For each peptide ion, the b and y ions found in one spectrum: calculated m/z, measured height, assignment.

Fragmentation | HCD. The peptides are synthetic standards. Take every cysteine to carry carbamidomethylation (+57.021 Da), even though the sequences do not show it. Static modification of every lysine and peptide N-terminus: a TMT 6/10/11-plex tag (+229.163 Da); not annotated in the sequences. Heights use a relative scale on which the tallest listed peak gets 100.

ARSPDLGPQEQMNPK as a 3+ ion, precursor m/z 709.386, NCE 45
229.1579 Th, 9 "b2++"
237.1679 Th, 3 "y2++"
272.6739 Th, 4 "b3++"
301.2073 Th, 9 "b1"
376.2757 Th, 68 "y1"
378.7137 Th, 68 "b5++"
435.2558 Th, 4 "b6++"
457.3084 Th, 13 "b2"
463.7665 Th, 15 "b7++"
473.3285 Th, 100 "y2"
512.2928 Th, 11 "b8++"
544.3405 Th, 6 "b3"
576.3221 Th, 21 "b9++"
587.3714 Th, 8 "y3"
640.8434 Th, 9 "b10++"
704.8727 Th, 4 "b11++"
718.4119 Th, 9 "y4"
756.4202 Th, 43 "b5"
869.5042 Th, 7 "b6"
926.5257 Th, 19 "b7"

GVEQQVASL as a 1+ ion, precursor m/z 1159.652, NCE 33
287.1917 Th, 11 "b1"
386.2601 Th, 22 "b2"
515.3027 Th, 45 "b3"
643.3613 Th, 47 "b4"
771.4199 Th, 100 "b5"
870.4882 Th, 61 "b6"
941.5254 Th, 41 "b7"
1028.5574 Th, 15 "b8"

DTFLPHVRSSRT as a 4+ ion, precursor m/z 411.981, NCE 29
313.8421 Th, 9 "y8+++"
345.1971 Th, 4 "b1"
353.2037 Th, 3 "y6++"
421.7332 Th, 9 "y7++"
428.2417 Th, 1 "b9+++"
446.2448 Th, 22 "b2"
470.2596 Th, 100 "y8++"
470.7581 Th, 50 "b6++"
526.8016 Th, 9 "y9++"
593.3132 Th, 30 "b3"
706.3973 Th, 2 "b4"

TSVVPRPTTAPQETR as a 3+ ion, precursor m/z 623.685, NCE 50
175.1190 Th, 68 "y1"
276.1666 Th, 70 "y2"
315.6639 Th, 2 "y5++"
331.2179 Th, 26 "b1"
405.2092 Th, 5 "y3"
418.2499 Th, 100 "b2"
435.2740 Th, 5 "b6++"
517.3184 Th, 97 "b3"
533.2678 Th, 3 "y4"
534.3242 Th, 2 "b8++"
584.8480 Th, 15 "b9++"
616.3867 Th, 52 "b4"
620.3666 Th, 6 "b10++"
627.3335 Th, 2 "y11++"
630.3206 Th, 25 "y5"
701.3577 Th, 11 "y6"
732.9222 Th, 1 "b12++"
802.4053 Th, 10 "y7"
903.4531 Th, 9 "y8"
1000.5058 Th, 23 "y9"

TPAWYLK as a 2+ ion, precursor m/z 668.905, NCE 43
331.2179 Th, 87 "b1"
376.2757 Th, 100 "y1"
428.2707 Th, 1 "b2"
455.2734 Th, 2 "y5++"
489.3598 Th, 52 "y2"
499.3078 Th, 24 "b3"
652.4232 Th, 35 "y3"
685.3871 Th, 19 "b4"
838.5024 Th, 14 "y4"
848.4504 Th, 12 "b5"
909.5396 Th, 5 "y5"
961.5345 Th, 3 "b6"
1006.5923 Th, 14 "y6"

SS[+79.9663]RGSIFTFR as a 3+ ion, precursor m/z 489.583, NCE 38
175.1190 Th, 86 "y1"
285.6554 Th, 6 "y4++"
317.2022 Th, 5 "b1"
322.1874 Th, 17 "y2"
392.6812 Th, 2 "b5++"
423.2350 Th, 45 "y3"
492.2747 Th, 8 "y8++"
522.7575 Th, 4 "b7++"
570.3035 Th, 100 "y4"
683.3875 Th, 21 "y5"
770.4196 Th, 9 "y6"
827.4410 Th, 20 "y7"

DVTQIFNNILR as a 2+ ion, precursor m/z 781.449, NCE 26
175.1190 Th, 100 "y1"
288.2030 Th, 12 "y2"
345.1971 Th, 95 "b1"
401.2871 Th, 8 "y3"
444.2656 Th, 68 "b2"
445.2664 Th, 13 "y7++"
515.3300 Th, 10 "y4"
545.3132 Th, 33 "b3"
629.3729 Th, 16 "y5"
673.3718 Th, 47 "b4"
776.4413 Th, 40 "y6"
786.4559 Th, 55 "b5"
889.5254 Th, 25 "y7"
933.5243 Th, 22 "b6"
1017.5840 Th, 19 "y8"
1047.5673 Th, 11 "b7"
1118.6317 Th, 43 "y9"
1161.6101 Th, 16 "b8"
1217.7001 Th, 32 "y10"
1387.7783 Th, 25 "b10"

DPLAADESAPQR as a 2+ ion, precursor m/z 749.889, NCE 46
175.1190 Th, 42 "y1"
303.1775 Th, 3 "y2"
345.1971 Th, 100 "b1"
400.2303 Th, 25 "y3"
437.2067 Th, 2 "y8++"
442.2499 Th, 18 "b2"
471.2674 Th, 11 "y4"
555.3340 Th, 29 "b3"
558.2994 Th, 25 "y5"
626.3711 Th, 27 "b4"
687.3420 Th, 40 "y6"
697.4082 Th, 10 "b5"
802.3690 Th, 4 "y7"
812.4351 Th, 24 "b6"
873.4061 Th, 5 "y8"
941.4777 Th, 8 "b7"
944.4432 Th, 7 "y9"
1028.5098 Th, 4 "b8"
1057.5272 Th, 3 "y10"
1154.5801 Th, 26 "y11"

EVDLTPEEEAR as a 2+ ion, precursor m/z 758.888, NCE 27
175.1190 Th, 32 "y1"
246.1561 Th, 84 "y2"
359.2128 Th, 44 "b1"
375.1987 Th, 18 "y3"
458.2812 Th, 18 "b2"
504.2412 Th, 29 "y4"
573.3082 Th, 100 "b3"
686.3922 Th, 22 "b4"
730.3366 Th, 30 "y6"
787.4399 Th, 75 "b5"
831.3843 Th, 14 "y7"
944.4683 Th, 61 "y8"
1013.5353 Th, 14 "b7"
1059.4952 Th, 15 "y9"
1142.5779 Th, 12 "b8"
1158.5637 Th, 18 "y10"
1271.6205 Th, 21 "b9"
1342.6576 Th, 7 "b10"

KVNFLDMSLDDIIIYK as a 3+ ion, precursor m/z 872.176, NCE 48
294.2177 Th, 9 "b1++"
343.7519 Th, 7 "b2++"
376.2757 Th, 36 "y1"
400.7733 Th, 43 "b3++"
474.3076 Th, 21 "b4++"
530.8496 Th, 12 "b5++"
539.3391 Th, 41 "y2"
587.4281 Th, 15 "b1"
588.3631 Th, 100 "b6++"
652.4232 Th, 19 "y3"
653.8833 Th, 9 "b7++"
686.4965 Th, 4 "b2"
697.3994 Th, 6 "b8++"
765.5072 Th, 8 "y4"
800.5394 Th, 9 "b3"
811.4548 Th, 3 "b10++"
868.9683 Th, 3 "b11++"
878.5912 Th, 2 "y5"
947.6078 Th, 4 "b4"
1060.6919 Th, 1 "b5"
1175.7189 Th, 7 "b6"

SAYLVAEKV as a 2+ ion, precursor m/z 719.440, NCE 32
317.2022 Th, 44 "b1"
388.2393 Th, 63 "b2"
475.3441 Th, 55 "y2"
551.3027 Th, 87 "b3"
604.3867 Th, 34 "y3"
660.9000 Th, 100 "b8++"
664.3867 Th, 94 "b4"
675.4238 Th, 97 "y4"
763.4551 Th, 85 "b5"
774.4922 Th, 77 "y5"
834.4922 Th, 36 "b6"
887.5764 Th, 50 "y6"
963.5349 Th, 35 "b7"
1050.6396 Th, 34 "y7"
1121.6768 Th, 26 "y8"

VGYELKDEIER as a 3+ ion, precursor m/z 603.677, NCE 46
175.1190 Th, 100 "y1"
304.1616 Th, 10 "y2"
329.2386 Th, 26 "b1"
386.2601 Th, 35 "b2"
417.2456 Th, 23 "y3"
546.2882 Th, 56 "y4"
549.3234 Th, 25 "b3"
566.3322 Th, 3 "y7++"
574.8576 Th, 5 "b6++"
632.3711 Th, 36 "b7++"
661.3151 Th, 10 "y5"
678.3660 Th, 44 "b4"
696.8924 Th, 8 "b8++"
712.3851 Th, 2 "y9++"
740.8959 Th, 4 "y10++"
791.4501 Th, 14 "b5"
817.9557 Th, 2 "b10++"
1131.6571 Th, 2 "y7"
1260.6997 Th, 2 "y8"

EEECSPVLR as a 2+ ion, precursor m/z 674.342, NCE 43
175.1190 Th, 100 "y1"
288.2030 Th, 11 "y2"
359.2128 Th, 29 "b1"
387.2714 Th, 2 "y3"
484.3242 Th, 21 "y4"
488.2554 Th, 34 "b2"
571.3562 Th, 10 "y5"
617.2980 Th, 36 "b3"
731.3868 Th, 17 "y6"
777.3286 Th, 28 "b4"
860.4294 Th, 11 "y7"
864.3607 Th, 45 "b5"
961.4135 Th, 4 "b6"
989.4720 Th, 12 "y8"
1060.4818 Th, 7 "b7"